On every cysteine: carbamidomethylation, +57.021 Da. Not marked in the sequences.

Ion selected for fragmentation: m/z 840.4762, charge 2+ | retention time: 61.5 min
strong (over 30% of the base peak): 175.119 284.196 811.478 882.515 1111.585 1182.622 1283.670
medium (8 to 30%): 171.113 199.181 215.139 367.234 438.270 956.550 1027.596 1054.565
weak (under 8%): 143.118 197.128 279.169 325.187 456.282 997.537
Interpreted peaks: y1 +R = 175.12, y8 = 811.48, y9 +A = 882.52, y10 +D = 997.54, y11 +G = 1054.57, y12 +G = 1111.59, y13 +A = 1182.62, y14 +T = 1283.67, b2 +IG = 171.11, b3 +I = 284.20, a2 = 143.12, internal LT-H2O = 197.13, internal LT = 215.14
Rank 1: IGILTAGGDAPGLNAAIR
Reliability: 99%
PTMs: none; Calculated monoisotopic mass: 1678.9366 Da; Backbone bonds with an ion: 10 of 17; Precursor neutral mass: 1678.938 Da; Residues the ladder does not order: I1-G2, P11-I17

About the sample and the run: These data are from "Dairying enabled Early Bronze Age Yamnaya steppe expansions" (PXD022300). Sample details: organism: Homo sapiens; material: dental calculus (ancient). Protease used: trypsin. The instrument in this experiment was Q Exactive HF.